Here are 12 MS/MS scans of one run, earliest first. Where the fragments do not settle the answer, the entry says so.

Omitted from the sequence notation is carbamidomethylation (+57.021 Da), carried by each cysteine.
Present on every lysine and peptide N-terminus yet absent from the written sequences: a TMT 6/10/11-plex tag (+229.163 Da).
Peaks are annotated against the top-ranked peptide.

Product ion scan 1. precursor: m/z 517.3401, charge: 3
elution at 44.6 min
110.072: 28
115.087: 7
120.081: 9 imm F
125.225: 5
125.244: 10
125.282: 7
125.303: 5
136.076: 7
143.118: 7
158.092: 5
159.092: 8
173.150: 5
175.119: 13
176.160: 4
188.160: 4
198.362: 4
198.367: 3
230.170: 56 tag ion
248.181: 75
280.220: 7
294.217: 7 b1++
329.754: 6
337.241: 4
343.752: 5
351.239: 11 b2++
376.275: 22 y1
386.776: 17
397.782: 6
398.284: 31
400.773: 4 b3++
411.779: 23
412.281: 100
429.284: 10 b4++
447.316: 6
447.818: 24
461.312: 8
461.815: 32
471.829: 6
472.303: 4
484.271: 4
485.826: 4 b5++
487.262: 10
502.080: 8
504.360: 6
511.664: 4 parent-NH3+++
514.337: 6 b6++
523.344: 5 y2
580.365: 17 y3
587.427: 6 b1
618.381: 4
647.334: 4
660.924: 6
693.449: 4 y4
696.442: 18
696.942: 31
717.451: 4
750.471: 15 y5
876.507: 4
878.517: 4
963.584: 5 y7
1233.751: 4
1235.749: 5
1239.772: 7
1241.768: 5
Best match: KNVGLGFK, probability 99%
Modified residues: only the fixed ones
Backbone bonds with an ion: 7 of 7
Protein's organism: Gadus morhua
Neutral mass: 1548.998 Da
Cleavage: one end was not made by the enzyme

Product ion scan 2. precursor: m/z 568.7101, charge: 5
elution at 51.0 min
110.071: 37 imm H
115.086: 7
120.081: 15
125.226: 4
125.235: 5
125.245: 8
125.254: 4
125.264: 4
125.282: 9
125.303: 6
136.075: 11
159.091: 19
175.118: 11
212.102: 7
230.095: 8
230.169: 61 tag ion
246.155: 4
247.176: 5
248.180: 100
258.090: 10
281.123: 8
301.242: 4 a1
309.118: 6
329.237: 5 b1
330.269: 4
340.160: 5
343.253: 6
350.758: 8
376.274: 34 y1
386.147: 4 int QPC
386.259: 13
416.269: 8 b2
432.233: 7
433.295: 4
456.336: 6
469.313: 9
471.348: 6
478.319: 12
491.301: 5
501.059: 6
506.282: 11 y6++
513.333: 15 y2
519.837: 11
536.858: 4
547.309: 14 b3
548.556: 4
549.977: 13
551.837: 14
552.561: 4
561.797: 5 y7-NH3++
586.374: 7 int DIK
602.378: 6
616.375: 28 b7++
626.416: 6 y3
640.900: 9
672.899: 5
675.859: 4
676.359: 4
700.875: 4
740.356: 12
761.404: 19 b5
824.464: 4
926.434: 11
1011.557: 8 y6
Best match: VSMVDIKPCPN(deam)QPCQLHK, probability 60% / VSMVDIKPCPNQPCQLHK isolated at M+1, probability 15% / VSMVDIKPCPNQ(deam)PCQLHK, probability 10%
Protein's organism: Gadus morhua
Neutral mass: 2838.514 Da

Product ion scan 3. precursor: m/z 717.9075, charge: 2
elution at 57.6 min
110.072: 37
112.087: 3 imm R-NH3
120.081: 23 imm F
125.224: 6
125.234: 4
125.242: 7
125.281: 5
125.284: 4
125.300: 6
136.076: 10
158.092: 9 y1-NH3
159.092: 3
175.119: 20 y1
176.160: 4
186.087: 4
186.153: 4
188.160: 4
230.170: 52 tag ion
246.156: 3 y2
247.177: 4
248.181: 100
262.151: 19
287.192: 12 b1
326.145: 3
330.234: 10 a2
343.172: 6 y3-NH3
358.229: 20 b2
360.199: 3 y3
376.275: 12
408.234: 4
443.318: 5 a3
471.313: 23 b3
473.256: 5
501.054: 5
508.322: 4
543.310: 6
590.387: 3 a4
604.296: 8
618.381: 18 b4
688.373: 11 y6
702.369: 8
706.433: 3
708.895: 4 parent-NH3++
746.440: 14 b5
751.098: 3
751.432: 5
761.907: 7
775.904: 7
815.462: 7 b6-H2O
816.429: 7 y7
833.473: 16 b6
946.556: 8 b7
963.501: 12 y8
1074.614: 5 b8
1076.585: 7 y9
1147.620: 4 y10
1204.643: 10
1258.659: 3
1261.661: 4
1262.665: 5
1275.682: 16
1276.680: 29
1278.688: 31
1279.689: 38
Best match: GALFQSLQNAR isolated at M+1, probability 99%
Modified residues: only the fixed ones
Backbone bonds with an ion: 10 of 10
Neutral mass: 1433.800 Da (M+1 peak)

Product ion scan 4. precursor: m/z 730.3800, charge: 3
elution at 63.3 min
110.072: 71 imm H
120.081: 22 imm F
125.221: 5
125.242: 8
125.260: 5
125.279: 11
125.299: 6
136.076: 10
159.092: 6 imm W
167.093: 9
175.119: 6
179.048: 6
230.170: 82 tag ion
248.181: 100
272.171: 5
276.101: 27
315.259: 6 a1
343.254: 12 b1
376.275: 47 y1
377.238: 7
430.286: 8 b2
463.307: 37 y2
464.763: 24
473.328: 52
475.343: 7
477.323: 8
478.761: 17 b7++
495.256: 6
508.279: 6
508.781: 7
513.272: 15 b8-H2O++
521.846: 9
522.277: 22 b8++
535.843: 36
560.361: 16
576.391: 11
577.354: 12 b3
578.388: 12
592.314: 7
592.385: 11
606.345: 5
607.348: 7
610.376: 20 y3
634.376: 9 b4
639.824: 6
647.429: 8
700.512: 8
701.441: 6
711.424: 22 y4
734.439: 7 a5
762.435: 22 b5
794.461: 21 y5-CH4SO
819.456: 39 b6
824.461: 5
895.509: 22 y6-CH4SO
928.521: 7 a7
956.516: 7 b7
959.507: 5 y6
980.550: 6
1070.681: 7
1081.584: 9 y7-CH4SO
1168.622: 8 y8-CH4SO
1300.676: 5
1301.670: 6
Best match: LSFGQGHSWTM(ox)TFSK isolated at M+1, probability 99%
Modified residues: oxidation on M11
Backbone bonds with an ion: 13 of 14
Protein's organism: Gadus morhua
Neutral mass: 2188.118 Da (M+1 peak)

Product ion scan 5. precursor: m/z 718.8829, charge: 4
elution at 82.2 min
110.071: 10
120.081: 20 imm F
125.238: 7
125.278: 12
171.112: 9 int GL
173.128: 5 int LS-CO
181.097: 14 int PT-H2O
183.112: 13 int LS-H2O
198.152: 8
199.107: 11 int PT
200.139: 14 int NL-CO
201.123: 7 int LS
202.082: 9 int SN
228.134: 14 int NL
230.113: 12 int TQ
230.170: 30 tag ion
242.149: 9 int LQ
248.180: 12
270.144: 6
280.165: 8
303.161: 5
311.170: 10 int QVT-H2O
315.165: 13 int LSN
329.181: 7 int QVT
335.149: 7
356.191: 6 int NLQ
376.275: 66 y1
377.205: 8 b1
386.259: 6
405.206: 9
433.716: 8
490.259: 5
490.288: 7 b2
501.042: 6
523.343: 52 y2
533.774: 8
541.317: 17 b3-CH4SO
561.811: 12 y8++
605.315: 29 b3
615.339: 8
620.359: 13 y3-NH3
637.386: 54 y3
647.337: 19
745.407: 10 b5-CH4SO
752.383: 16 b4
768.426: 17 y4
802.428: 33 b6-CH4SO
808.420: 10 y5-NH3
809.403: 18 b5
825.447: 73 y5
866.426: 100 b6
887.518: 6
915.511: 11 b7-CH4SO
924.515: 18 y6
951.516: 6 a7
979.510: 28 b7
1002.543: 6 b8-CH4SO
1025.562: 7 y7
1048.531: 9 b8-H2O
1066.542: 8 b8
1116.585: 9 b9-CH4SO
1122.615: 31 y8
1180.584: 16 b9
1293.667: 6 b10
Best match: M(ox)LDFGGLSNLQVTQPTVGMNFK isolated at M+1, probability 90%
Modified residues: oxidation on M1
Backbone bonds with an ion: 18 of 21
Protein's organism: Gadus morhua
Neutral mass: 2871.502 Da (M+1 peak)

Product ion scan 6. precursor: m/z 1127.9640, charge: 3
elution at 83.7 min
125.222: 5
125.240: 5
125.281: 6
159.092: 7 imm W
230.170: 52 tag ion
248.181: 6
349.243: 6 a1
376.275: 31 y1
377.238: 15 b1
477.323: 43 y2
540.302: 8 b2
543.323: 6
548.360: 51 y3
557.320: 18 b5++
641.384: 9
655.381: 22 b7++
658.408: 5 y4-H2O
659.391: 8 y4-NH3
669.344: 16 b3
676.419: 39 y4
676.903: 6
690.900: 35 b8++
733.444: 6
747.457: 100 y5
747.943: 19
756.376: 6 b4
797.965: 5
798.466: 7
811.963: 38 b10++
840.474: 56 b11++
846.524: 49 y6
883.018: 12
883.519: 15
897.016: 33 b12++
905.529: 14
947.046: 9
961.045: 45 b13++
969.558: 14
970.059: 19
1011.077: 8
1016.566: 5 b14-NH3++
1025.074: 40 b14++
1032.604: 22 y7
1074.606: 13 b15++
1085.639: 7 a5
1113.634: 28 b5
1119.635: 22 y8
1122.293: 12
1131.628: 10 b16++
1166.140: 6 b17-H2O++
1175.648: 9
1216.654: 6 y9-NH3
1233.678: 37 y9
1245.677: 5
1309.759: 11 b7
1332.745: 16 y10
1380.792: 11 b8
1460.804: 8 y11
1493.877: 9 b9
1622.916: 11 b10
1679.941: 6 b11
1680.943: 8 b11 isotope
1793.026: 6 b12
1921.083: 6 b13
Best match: FYESKPVALEGLQQVNSWVAQATK isolated at M+1, probability 99%
Modified residues: only the fixed ones
Backbone bonds with an ion: 22 of 23
Neutral mass: 3380.870 Da (M+1 peak)

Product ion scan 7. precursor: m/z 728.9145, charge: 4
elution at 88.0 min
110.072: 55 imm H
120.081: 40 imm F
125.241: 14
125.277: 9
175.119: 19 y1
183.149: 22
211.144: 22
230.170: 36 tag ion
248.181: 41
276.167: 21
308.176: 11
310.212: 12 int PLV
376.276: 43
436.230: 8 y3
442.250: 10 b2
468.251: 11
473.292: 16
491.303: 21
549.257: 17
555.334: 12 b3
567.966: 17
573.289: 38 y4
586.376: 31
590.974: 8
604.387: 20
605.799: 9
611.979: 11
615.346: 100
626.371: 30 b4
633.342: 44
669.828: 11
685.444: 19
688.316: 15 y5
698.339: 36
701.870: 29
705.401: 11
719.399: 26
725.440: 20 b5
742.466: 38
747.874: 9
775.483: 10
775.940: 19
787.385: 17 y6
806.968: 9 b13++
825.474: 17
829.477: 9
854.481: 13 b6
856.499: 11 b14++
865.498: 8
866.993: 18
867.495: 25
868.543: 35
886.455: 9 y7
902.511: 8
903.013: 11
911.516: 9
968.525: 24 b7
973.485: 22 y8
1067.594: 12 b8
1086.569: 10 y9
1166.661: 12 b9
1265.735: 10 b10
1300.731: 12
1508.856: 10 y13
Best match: PDLAVENVVVHPLVLLSVVDHFNR isolated at M+2, probability 99%
Modified residues: only the fixed ones
Backbone bonds with an ion: 20 of 23
Protein's organism: Gadus morhua
Neutral mass: 2911.629 Da (M+2 peak)

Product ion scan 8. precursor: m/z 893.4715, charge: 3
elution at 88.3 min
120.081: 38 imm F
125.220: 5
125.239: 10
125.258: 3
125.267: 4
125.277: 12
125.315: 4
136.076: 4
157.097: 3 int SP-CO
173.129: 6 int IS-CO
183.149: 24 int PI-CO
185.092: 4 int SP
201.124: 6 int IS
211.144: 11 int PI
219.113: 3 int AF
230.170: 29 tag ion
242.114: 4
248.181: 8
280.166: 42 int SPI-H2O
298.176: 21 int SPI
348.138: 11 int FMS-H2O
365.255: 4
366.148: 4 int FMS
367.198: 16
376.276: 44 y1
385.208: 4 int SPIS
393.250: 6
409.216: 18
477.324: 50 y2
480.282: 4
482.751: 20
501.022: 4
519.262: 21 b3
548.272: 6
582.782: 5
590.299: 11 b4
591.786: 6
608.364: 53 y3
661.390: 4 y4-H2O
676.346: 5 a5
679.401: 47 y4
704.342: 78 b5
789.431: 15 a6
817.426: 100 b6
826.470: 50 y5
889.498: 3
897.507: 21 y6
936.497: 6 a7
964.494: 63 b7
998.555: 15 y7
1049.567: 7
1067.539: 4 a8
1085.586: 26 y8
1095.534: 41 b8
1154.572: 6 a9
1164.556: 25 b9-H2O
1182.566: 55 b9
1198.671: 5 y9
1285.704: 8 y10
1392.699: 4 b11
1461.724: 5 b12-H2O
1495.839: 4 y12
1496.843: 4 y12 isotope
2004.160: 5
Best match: SSDANIFMSPISISTAFAMTK isolated at M+1, probability 99%
Modified residues: only the fixed ones
Backbone bonds with an ion: 17 of 20
Protein's organism: Gadus morhua
Neutral mass: 2677.393 Da (M+1 peak)

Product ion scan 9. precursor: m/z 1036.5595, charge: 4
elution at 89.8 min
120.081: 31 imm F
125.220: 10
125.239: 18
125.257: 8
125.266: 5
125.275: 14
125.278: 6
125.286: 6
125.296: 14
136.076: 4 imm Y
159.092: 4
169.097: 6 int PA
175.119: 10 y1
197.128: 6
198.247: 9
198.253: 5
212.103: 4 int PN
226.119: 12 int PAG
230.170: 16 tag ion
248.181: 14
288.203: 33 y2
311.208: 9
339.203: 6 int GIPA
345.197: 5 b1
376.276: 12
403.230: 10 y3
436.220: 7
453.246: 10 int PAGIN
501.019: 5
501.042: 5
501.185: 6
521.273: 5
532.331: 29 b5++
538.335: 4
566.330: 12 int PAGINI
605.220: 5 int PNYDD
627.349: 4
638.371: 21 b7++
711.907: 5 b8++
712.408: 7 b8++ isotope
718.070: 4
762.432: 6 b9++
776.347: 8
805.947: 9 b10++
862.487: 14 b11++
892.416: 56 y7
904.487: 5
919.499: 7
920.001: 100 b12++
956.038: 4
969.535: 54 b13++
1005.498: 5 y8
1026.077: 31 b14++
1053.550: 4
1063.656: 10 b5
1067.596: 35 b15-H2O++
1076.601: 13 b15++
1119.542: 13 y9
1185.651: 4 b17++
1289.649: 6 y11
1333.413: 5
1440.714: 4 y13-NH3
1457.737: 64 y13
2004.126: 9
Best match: DTFLKPDFTSLDVLTFAGSGIPAGINIPNYDDIR isolated at M+2, probability 99%
Modified residues: only the fixed ones
Backbone bonds with an ion: 20 of 33
Neutral mass: 4142.209 Da (M+2 peak)

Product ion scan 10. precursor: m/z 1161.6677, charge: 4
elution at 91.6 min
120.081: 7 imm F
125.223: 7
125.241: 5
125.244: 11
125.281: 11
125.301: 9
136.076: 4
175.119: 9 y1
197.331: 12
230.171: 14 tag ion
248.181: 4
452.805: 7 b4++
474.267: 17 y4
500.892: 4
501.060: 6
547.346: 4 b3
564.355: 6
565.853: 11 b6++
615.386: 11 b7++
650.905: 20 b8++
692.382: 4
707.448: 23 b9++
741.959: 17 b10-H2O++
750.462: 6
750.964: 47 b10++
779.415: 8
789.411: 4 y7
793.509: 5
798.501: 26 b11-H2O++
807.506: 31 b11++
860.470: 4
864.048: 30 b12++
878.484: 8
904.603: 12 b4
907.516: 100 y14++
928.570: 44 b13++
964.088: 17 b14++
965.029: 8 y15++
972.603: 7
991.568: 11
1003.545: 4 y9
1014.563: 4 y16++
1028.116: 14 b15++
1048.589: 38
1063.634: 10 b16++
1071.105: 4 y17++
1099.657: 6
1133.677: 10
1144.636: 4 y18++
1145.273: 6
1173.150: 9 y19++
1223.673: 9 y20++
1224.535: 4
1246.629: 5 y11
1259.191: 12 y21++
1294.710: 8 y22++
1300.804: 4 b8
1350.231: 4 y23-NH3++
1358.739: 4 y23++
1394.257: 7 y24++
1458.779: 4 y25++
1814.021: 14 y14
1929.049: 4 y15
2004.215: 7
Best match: GFLKPEVALSLLEAQAATGFIVDPLKNETLTVDEAVR isolated at M+1, probability 99%
Modified residues: only the fixed ones
Backbone bonds with an ion: 25 of 36
Neutral mass: 4642.642 Da (M+1 peak)

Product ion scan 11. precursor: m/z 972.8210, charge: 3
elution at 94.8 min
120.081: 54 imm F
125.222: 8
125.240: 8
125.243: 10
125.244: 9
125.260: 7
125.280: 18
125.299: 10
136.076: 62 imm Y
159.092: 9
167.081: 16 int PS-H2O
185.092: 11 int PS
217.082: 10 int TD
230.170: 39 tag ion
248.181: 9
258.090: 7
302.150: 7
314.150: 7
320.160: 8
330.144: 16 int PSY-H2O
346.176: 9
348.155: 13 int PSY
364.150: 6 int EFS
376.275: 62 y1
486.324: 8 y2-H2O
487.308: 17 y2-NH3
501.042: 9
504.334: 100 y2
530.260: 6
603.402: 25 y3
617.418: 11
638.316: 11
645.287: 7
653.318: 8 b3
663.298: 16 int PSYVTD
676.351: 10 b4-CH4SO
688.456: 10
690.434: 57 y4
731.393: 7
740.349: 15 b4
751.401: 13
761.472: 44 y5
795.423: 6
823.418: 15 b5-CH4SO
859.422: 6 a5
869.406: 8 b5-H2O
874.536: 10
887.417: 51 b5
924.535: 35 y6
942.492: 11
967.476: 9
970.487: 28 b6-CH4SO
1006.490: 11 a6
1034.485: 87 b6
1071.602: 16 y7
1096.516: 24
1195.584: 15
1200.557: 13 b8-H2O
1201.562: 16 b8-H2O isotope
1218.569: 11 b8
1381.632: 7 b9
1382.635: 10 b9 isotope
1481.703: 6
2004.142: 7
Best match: M(ox)EFSFFPSYVTDFFYASVQK isolated at M+2, probability 99%
Modified residues: oxidation on M1
Backbone bonds with an ion: 13 of 19
Protein's organism: Gadus morhua
Neutral mass: 2915.441 Da (M+2 peak)

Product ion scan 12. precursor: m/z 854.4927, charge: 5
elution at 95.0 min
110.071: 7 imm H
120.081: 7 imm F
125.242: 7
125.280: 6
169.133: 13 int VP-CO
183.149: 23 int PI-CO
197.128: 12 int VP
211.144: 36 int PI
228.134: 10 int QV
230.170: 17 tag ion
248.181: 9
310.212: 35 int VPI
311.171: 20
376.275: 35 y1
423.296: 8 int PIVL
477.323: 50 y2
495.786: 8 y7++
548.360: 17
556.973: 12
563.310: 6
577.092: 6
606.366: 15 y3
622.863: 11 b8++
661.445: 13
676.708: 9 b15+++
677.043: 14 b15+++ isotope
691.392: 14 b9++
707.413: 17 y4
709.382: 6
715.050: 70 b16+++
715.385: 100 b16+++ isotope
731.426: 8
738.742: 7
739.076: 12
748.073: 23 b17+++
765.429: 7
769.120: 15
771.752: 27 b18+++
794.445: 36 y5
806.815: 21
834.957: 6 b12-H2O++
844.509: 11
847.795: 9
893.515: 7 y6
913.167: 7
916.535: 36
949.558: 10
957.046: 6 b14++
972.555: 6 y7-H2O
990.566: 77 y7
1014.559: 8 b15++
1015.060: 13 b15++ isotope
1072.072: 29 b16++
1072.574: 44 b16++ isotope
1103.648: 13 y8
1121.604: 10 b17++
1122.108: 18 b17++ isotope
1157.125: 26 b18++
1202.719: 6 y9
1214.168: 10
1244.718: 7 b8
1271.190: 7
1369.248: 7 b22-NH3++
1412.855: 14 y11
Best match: EREFLQVLHFGTLLDDVAINLTVPIVLPVSTETK isolated at M+3, probability 90% / EREFLQVLHFGTLLDDVAIN(deam)LTVPIVLPVSTETK isolated at M+2, probability 10%
Modified residues: only the fixed ones
Backbone bonds with an ion: 17 of 33
Protein's organism: Gadus morhua
Neutral mass: 4267.427 Da (M+3 peak)

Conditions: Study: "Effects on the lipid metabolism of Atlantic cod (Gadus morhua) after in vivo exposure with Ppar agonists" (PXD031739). The sample derives from Gadus morhua. Recorded for this sample: material: liver. Protease for the digest: trypsin. Spectra from Q Exactive, fragmentation method HCD.